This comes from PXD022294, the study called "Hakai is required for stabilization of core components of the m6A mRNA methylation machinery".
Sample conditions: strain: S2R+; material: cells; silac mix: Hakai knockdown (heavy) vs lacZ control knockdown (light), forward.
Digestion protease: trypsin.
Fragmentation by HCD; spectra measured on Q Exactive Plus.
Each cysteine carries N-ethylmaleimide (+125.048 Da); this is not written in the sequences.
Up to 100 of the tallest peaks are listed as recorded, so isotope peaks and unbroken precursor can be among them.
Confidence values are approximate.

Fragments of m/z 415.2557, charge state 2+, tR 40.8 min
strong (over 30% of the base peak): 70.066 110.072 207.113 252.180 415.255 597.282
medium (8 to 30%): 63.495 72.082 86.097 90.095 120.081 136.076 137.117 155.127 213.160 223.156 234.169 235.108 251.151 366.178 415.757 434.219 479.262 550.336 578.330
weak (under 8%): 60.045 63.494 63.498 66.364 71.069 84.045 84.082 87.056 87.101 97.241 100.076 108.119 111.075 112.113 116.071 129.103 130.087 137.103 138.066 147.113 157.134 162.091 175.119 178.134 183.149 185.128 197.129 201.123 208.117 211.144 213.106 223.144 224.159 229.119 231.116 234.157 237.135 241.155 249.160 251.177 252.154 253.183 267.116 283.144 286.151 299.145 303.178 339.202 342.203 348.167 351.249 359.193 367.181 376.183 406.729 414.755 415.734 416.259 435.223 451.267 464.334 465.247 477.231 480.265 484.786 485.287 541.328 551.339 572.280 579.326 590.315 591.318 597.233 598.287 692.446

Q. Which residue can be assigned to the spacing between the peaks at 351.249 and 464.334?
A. The difference is 113.085, which corresponds to leucine or isoleucine (L/I), residue mass 113.084.

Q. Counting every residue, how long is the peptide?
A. 7 residues in total.

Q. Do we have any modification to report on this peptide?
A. Yes - a heavy SILAC label on K7.

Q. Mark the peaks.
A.
* 155.127 = y1 +K(+8.01)
* 252.180 = y2 +P
* 351.249 = y3 +V
* 464.334 = y4 +L
* 692.446 = y6 +LD
* 251.151 = b2 +HL
* 366.178 = b3 +D
* 479.262 = b4 +L
* 578.330 = b5 +V
* 137.117 = y1-H2O
* 234.169 = y2-H2O
* 348.167 = b3-H2O
* 223.156 = a2
* 451.267 = a4
* 550.336 = a5
* 415.255 = precursor++
* 197.129 = internal VP
* 201.123 = internal LD-CO
* 213.160 = internal LV
* 229.119 = internal LD
* 342.203 = internal LDL
* 70.066 = Imm-P
* 72.082 = Imm-V
* 86.097 = Imm-L/I
* 110.072 = Imm-H
* 71.069 = Imm-P isotope
* 87.101 = Imm-L/I isotope
* 111.075 = Imm-H isotope
* 224.159 = a2 isotope
* 252.154 = b2 isotope
* 253.183 = y2 isotope
* 367.181 = b3 isotope
* 415.757 = precursor++ isotope
* 416.259 = precursor++ 2nd isotope
* 480.265 = b4 isotope
* 551.339 = a5 isotope

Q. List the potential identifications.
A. HLDLVPK(+8.01)
Match confidence: confident, 99%
Next best: none close

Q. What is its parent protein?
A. Acyl-coenzyme A oxidase (CG17544, Q95TH0), residues 83 to 89; the same sequence is also encoded elsewhere (other genes: 1).